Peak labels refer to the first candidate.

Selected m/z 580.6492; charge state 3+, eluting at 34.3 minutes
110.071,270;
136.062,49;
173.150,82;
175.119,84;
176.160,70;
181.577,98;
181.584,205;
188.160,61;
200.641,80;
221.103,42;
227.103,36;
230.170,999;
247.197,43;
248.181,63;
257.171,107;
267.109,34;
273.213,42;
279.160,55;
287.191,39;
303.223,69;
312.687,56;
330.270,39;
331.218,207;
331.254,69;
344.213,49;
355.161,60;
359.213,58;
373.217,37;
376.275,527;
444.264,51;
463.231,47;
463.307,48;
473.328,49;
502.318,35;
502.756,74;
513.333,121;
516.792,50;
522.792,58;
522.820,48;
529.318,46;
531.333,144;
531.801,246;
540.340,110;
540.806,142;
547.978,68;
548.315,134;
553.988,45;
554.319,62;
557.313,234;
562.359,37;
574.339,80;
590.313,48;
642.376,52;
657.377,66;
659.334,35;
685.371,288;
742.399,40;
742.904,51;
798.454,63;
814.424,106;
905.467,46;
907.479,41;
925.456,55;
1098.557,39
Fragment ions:
ion	m/z
y(1)	376.275
y(2)	513.333
y(2)²⁺	257.171
y(3)	642.376
y(5)	814.424
b(1)	331.218
b(3)	557.313
b(4)	685.371
b(5)	798.454
b(8)	1098.557
y(3)-H2O²⁺	312.687
y(6)-NH3	925.456
y(6)-NH3²⁺	463.231
a(1)	303.223
a(3)	529.318
a(4)	657.377
int(PEQ)	355.161
imm(H)	110.071
whole tag	230.170
Suggested sequence: (tmt)-TPEQIQGDEHK(tmt)
P(correct): 99%
Mods: a TMT 6/10/11-plex tag on the N-terminus and a TMT 6/10/11-plex tag on K11 | Molecular formula: C69[13C]8H124N18[15N]2O25 | Precursor error: +0.1 ppm | Explained intensity: 53% | Protein: Hsp70-Hsp90 organising protein (HOP, Q8ILC1) | Protein positions: 237-247 | Species: Plasmodium falciparum | Order taken from the database: P2-E3, G7-D8

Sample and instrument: The origin of the sample is Plasmodium falciparum 3D7. The peptides result from digestion with trypsin. Instrument: Orbitrap Eclipse (fragmentation by HCD).